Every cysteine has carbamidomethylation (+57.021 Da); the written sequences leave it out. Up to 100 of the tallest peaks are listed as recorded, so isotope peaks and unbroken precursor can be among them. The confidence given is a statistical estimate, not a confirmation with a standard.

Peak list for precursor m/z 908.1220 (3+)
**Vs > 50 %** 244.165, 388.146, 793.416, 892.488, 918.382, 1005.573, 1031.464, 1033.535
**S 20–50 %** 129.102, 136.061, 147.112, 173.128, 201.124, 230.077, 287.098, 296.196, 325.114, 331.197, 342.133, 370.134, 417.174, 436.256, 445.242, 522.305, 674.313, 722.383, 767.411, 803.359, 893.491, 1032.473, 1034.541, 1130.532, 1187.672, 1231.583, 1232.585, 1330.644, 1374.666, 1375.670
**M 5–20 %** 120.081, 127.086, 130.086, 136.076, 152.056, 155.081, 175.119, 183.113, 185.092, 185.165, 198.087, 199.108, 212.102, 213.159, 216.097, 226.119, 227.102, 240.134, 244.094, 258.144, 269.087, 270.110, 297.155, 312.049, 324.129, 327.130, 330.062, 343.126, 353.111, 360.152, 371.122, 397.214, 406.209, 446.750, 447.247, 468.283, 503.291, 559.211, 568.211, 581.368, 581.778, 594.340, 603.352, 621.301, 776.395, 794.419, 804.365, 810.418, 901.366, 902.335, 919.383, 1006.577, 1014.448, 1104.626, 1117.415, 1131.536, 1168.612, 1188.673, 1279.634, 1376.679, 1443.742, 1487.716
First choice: DNGTPPLQSQAAVIVTVLDENDNSPK (prob. 99%)
PTMs: none; Chemical formula: C115H188N32O44; Calculated monoisotopic mass: 2721.3457 Da; Backbone bonds with an ion: 15 of 25; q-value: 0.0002; Protein match: Protocadherin 9 (Pcdh9, F8VPK8); Observed mass: 2721.344 Da; Order not shown by the fragments: D1-N2, P5-V13, N21-D22
Assignments:
1031.464	y9
918.382	y8
388.146	b4
244.165	y2
1231.583	y11
230.077	b2
803.359	y7
1032.473	y9+i
331.197	y3
370.134	b4-H2O
201.124	internal-VT
287.098	b3
674.313	y6
1130.532	y10
436.256	internal-PPLQ
722.383	y13(2+)
173.128	internal-VT-CO
445.242	y4
1330.644	y12
147.112	y1
1232.585	y11+i
129.102	y1-H2O
1014.448	y9-NH3
1279.634	b13
919.383	y8+i
198.087	internal-QS-H2O
185.165	internal-VI-CO
213.159	internal-VI
130.086	y1-NH3
901.366	y8-NH3
269.087	b3-H2O
216.097	internal-QS
1131.536	y10+i
371.122	b4-NH3
1443.742	y13
804.365	y7+i
185.092	internal-SP
183.113	internal-VT-H2O
199.108	internal-TP
360.152	a4
244.094	internal-EN

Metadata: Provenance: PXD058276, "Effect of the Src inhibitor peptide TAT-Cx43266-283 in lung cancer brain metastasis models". Material from Mus musculus was analysed. Conditions of this sample: extract: phosphopeptides (titanium dioxide enrichment). Digestion protease: trypsin. Spectra from Q Exactive.